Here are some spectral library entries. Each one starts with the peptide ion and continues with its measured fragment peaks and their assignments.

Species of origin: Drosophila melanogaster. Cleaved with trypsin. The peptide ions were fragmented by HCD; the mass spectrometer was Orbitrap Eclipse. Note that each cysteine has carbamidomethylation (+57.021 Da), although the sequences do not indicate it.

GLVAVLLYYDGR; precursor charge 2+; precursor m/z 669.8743
{120.081, 606}
{129.102, 1000}
{130.086, 132}
{133.086, 323}
{136.075, 474} <Y immonium>
{143.118, 458} <a2>
{147.113, 232}
{151.075, 102}
{159.091, 141}
{171.112, 412} <b2>
{171.149, 259}
{173.128, 150}
{175.119, 245} <y1>
{177.112, 100}
{183.149, 104}
{185.164, 429}
{187.144, 141}
{197.128, 152}
{199.132, 175}
{199.144, 109}
{199.180, 156}
{200.139, 167}
{201.123, 168}
{212.103, 154}
{213.160, 385}
{215.139, 139}
{226.155, 198}
{227.175, 130}
{228.134, 151}
{230.113, 107}
{232.140, 211} <y2>
{240.134, 143}
{242.150, 130}
{244.165, 130}
{258.145, 191}
{270.181, 408} <b3>
{310.158, 255}
{341.218, 294} <b4>
{349.236, 98}
{359.029, 132}
{361.026, 191}
{409.271, 128}
{425.220, 103}
{440.285, 126} <b5>
{495.242, 99}
{510.231, 131} <y4>
{572.291, 129}
{576.309, 157} <y10-NH3²⁺>
{593.325, 146}
{608.282, 151}
{673.293, 288} <y5>
{675.377, 181}
{786.377, 377} <y6>
{809.927, 107}
{812.436, 221}
{847.971, 102}
{899.460, 452} <y7>
{979.213, 120}
{983.549, 110}
{998.529, 261} <y8>
{1069.564, 260} <y9>
{1141.621, 106}
{1156.587, 225}
{1240.688, 147}
Confidence: 0.99